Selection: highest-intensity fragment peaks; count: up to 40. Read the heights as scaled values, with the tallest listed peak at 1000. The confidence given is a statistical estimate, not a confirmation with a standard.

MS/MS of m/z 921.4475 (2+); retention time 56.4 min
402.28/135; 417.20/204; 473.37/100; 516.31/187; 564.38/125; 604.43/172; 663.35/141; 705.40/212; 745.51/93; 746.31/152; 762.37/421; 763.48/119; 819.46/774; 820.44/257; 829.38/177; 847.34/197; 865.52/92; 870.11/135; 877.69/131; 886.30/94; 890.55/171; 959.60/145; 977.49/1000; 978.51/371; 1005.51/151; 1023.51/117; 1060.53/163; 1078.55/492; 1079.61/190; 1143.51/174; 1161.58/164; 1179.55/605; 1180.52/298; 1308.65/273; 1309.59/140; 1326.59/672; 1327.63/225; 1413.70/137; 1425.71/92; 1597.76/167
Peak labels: y4+ at 402.28, y5+ at 473.37, y6+ at 604.43, y7+ at 705.40, y8+ at 762.37, y9+ at 819.46, y11+ at 977.49, y12+ at 1078.55, y13+ at 1179.55, y14+ at 1326.59, y15+ at 1425.71, b4+ at 417.20, b5+ at 516.31, b6+ at 663.35, b8+ at 865.52, b10+ at 1023.51, y12-H2O+ at 1060.53, y13-H2O+ at 1161.58, y14-H2O+ at 1308.65, b7-H2O+ at 746.31, b8-H2O+ at 847.34, b10-H2O+ at 1005.51, y8+ isotope at 763.48, y9+ isotope at 820.44, y11+ isotope at 978.51, y12+ isotope at 1079.61, y13+ isotope at 1180.52, y14-H2O+ isotope at 1309.59, y14+ isotope at 1327.63
ID: VDMAVFTTGTGGTMAGVAR [0.99]
Calculated monoisotopic mass: 1840.8812 Da
Order not shown by the fragments: V1-A4, G9-T10, G16-R19

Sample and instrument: The biological material was derived from Trypanosoma cruzi Dm28c. Recorded for this sample: strain: Dm28c; genotype: wild type. Protease for the digest: trypsin. Instrument | LTQ Orbitrap XL ETD. Low-resolution MS/MS; allow 0.5 m/z on fragment masses.